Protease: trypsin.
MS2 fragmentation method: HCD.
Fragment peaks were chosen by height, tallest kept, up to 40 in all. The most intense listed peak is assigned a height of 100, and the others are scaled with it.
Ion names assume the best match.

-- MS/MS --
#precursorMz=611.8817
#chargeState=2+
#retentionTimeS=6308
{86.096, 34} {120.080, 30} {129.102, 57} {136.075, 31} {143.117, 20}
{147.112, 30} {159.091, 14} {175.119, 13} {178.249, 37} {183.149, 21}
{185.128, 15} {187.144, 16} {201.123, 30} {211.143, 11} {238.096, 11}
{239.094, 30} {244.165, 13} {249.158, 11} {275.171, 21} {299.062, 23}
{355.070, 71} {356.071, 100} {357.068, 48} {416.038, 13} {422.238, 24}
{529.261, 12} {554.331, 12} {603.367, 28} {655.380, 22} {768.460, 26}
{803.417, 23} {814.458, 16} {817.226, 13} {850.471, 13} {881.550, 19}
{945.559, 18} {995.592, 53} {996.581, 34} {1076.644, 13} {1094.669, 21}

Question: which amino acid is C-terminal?
Lysine, K.

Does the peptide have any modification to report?
No reportable modification.

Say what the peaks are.
129.102 -> y1-H2O; 995.592 -> y8; 86.096 -> L/I immonium; 120.080 -> F immonium; 147.112 -> y1; 603.367 -> parent-NH3^2; 768.460 -> y6; 655.380 -> y5; 1094.669 -> y9; 881.550 -> y7; 945.559 -> b8-H2O; 1076.644 -> b9; 554.331 -> y4; 211.143 -> b2-NH3

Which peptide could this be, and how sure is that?
KVNLITFFLK (99%)